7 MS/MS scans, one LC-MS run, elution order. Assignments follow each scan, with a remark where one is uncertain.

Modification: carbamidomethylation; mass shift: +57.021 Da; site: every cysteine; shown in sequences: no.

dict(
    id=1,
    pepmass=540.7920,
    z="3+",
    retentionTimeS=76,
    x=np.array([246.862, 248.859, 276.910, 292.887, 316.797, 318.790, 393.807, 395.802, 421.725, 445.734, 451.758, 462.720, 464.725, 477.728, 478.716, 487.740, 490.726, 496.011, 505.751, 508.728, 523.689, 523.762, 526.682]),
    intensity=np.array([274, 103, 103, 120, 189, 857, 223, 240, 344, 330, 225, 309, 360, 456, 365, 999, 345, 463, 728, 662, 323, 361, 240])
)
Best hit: unassigned

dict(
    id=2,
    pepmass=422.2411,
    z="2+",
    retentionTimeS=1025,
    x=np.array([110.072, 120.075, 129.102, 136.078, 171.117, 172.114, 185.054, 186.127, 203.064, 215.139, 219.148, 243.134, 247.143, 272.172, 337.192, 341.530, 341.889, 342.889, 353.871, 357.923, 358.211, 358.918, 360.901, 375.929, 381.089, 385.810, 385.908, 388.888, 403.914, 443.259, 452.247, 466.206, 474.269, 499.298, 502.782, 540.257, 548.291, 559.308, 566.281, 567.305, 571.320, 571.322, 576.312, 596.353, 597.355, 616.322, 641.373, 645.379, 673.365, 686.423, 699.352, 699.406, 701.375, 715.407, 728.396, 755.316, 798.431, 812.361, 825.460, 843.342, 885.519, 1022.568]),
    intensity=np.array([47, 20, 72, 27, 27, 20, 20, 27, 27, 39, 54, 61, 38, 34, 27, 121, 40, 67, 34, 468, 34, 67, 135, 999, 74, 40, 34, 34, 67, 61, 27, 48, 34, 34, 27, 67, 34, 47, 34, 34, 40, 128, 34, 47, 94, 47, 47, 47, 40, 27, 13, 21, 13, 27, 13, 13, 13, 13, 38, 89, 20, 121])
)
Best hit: no confident match

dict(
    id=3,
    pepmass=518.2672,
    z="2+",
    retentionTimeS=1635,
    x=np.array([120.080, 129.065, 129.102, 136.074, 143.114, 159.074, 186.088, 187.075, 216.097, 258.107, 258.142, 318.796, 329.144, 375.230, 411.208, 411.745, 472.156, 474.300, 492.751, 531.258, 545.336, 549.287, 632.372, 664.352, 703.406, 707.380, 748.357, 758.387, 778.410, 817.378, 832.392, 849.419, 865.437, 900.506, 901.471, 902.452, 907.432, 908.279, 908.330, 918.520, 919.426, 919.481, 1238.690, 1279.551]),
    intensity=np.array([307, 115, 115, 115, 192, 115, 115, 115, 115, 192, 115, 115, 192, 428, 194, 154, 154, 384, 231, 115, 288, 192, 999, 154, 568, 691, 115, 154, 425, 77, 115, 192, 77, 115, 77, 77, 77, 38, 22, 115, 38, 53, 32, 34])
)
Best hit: not identified

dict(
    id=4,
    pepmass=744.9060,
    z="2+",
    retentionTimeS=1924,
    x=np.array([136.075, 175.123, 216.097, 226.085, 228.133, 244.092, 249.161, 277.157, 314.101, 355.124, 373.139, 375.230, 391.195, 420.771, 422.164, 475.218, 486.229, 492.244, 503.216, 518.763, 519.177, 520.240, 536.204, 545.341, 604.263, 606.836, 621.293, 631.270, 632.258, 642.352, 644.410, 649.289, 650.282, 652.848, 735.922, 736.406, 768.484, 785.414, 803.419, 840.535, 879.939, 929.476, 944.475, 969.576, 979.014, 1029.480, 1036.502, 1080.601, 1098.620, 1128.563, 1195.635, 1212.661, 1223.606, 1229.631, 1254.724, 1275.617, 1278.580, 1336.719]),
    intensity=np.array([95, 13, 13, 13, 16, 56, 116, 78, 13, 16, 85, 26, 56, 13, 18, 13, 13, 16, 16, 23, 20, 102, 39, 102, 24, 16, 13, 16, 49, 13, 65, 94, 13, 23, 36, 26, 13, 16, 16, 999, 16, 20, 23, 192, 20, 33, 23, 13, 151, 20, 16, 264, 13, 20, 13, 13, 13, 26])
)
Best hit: unidentified

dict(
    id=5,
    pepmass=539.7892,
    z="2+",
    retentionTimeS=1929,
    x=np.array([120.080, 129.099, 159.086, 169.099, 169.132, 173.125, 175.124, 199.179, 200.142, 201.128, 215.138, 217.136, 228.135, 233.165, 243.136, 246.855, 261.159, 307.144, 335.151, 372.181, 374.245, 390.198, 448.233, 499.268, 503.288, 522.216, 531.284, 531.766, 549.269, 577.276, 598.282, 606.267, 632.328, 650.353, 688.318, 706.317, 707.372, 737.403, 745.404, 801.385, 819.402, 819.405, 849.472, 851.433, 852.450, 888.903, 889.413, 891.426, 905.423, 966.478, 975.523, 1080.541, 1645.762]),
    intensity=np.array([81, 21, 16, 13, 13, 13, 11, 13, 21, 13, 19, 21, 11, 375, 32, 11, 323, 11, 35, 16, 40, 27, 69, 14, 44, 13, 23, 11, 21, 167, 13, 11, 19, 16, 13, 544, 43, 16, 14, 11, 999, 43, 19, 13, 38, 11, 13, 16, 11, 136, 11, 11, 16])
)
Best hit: none found

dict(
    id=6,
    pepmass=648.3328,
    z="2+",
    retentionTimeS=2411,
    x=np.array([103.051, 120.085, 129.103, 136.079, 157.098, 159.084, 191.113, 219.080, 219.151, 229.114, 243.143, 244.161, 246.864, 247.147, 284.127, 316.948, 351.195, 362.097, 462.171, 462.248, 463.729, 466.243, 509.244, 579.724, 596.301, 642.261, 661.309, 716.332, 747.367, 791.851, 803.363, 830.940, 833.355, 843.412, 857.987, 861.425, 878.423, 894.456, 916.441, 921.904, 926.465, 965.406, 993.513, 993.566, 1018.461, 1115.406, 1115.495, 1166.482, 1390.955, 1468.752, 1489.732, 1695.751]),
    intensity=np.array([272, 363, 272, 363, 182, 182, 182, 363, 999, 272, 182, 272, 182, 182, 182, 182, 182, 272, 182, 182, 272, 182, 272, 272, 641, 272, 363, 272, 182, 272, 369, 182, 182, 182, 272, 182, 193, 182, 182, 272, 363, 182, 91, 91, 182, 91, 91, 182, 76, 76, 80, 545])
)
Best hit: unidentified

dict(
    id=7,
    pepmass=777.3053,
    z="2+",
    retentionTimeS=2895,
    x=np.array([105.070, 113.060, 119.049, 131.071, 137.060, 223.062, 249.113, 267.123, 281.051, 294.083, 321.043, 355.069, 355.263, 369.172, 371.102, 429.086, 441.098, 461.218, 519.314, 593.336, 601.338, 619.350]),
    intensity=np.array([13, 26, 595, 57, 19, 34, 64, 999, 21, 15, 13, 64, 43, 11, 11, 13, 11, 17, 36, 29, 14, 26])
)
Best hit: none found

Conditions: Derived from Actinidia chinensis. Extracellular vesicles (pollensomes) were isolated from the medium of kiwi pollen germinated in vitro and profiled by proteomics. The aim was to characterise the vesicle proteome and its markers such as ALIX homolog. Sample details: material: extracellular vesicles from pollen; treatment: germinated pollen; medium: germination medium (10% sucrose, boric acid, calcium nitrate). For digestion, trypsin was used. Tandem mass spectra were obtained on TripleTOF 6600.